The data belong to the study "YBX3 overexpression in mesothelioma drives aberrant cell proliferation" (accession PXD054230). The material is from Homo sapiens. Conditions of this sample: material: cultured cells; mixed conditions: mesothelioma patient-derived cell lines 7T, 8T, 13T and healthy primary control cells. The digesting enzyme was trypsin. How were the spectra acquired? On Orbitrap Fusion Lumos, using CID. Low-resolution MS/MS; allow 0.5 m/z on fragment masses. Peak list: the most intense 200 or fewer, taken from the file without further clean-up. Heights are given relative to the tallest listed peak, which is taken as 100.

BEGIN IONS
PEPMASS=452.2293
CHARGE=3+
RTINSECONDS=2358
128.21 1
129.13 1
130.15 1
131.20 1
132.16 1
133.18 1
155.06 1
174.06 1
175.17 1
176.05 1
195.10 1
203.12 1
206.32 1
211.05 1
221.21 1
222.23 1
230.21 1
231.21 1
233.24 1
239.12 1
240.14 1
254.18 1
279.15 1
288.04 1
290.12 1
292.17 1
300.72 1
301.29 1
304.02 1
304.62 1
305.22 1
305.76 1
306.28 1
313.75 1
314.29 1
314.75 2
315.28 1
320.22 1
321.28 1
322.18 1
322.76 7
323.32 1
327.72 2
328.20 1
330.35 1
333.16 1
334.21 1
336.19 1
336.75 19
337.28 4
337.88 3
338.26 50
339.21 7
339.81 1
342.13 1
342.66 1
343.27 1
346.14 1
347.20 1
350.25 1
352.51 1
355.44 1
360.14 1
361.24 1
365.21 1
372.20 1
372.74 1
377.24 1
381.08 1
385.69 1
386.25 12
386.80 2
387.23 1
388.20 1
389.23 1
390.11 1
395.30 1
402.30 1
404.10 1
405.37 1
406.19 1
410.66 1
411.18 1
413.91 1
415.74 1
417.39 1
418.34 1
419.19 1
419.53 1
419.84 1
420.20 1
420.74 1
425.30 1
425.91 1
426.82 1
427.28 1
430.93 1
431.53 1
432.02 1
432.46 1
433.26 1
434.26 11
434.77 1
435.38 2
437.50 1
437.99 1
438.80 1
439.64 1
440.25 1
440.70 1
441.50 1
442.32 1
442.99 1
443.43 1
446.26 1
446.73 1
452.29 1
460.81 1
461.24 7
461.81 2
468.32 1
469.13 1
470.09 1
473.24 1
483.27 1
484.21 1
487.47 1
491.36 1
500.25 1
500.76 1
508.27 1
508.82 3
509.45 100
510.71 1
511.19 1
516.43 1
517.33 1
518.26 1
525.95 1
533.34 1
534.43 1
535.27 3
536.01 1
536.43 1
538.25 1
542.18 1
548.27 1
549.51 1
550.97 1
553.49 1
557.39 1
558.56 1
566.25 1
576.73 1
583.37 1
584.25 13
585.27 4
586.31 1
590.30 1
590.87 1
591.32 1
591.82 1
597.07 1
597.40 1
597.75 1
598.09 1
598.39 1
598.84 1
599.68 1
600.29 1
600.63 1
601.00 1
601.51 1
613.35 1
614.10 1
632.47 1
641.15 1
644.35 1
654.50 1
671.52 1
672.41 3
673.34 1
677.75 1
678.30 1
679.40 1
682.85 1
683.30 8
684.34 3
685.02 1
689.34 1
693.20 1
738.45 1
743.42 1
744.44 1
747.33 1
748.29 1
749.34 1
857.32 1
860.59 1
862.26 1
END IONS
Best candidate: (tmtpro)-ETHVMDYR 0.99
Modified residues: a TMTpro tag on the N-terminus; Molecular formula: C52[13C]7H92N14[15N]2O18S; Error: -0.8 ppm; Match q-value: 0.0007; Protein's organism: Homo sapiens; Order not fixed by the main ion series: M5-D6, Y7-R8
Annotated peaks: b3++ = 336.75 | y2 = 338.26 | b4++ = 386.25 | b1 = 434.26 | y7++ = 461.24 | b6++ = 509.45 | b2 = 535.27 | y4 = 584.25 | y4 M+1 = 585.27 | b3 = 672.41 | b3 M+1 = 673.34 | y5 = 683.30 | y5 M+1 = 684.34